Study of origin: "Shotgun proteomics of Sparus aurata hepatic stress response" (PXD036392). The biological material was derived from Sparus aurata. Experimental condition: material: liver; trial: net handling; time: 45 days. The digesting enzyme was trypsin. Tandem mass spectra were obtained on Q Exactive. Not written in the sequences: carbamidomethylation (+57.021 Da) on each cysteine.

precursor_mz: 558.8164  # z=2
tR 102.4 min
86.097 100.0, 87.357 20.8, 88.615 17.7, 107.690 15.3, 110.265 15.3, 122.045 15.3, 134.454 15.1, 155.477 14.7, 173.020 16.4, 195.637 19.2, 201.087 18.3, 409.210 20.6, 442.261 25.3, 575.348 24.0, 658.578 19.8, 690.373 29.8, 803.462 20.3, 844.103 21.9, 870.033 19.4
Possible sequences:
1. EAILDLVTSR [90%]
Modified residues: none
Theoretical neutral mass: 1115.6186 Da
Mass error: -0.4 ppm
Explained intensity: 43%
Backbone bonds with an ion: 4 of 9
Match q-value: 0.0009
Protein match: Annexin (ANXA6, A0A671U3G9)
Position in protein: 38-47
Protein's organism: Sparus aurata
Peaks accounted for: 86.097 = L/I immonium, 201.087 = b2+, 575.348 = y5+, 690.373 = y6+, 803.462 = y7+